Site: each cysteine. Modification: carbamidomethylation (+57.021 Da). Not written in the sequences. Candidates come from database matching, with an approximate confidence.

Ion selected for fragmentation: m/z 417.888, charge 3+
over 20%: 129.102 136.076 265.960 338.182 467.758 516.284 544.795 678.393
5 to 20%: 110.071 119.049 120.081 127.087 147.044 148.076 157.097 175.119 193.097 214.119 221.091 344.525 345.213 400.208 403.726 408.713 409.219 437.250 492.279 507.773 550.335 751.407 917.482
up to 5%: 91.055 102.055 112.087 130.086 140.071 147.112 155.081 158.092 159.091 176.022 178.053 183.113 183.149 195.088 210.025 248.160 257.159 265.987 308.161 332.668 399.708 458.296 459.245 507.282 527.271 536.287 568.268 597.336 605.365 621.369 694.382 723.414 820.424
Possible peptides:
1. YGPPLRTEYR - 0.99
Mods: none; Molecular formula: C57H86N16O16; Backbone bonds with an ion: 6 of 9; Source protein: Serine-arginine protein 55 (B52, P26686); Protein positions: 112-121; Measured neutral mass: 1250.642 Da
Peak annotations: E immonium 102.055, R-NH3 immonium 112.087, GP-CO internal 127.087, Y immonium 136.076, GP internal 155.081, y1-NH3 158.092, y1 175.119, a2 193.097, b2 221.091, y2 338.182, y8^3 344.525, y7-NH3^2 459.245, y7^2 467.758, y8-H2O^2 507.282, y8-NH3^2 507.773, y8^2 516.284, y9-NH3^2 536.287, y9^2 544.795, y4 568.268, PLRTE internal 597.336, PPLRTE internal 694.382, y6-NH3 820.424, y7-NH3 917.482

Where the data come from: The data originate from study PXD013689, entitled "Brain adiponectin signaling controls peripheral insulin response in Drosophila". The sample derives from Drosophila melanogaster. Protein digestion was performed with trypsin. Mass spectrometer: Q Exactive.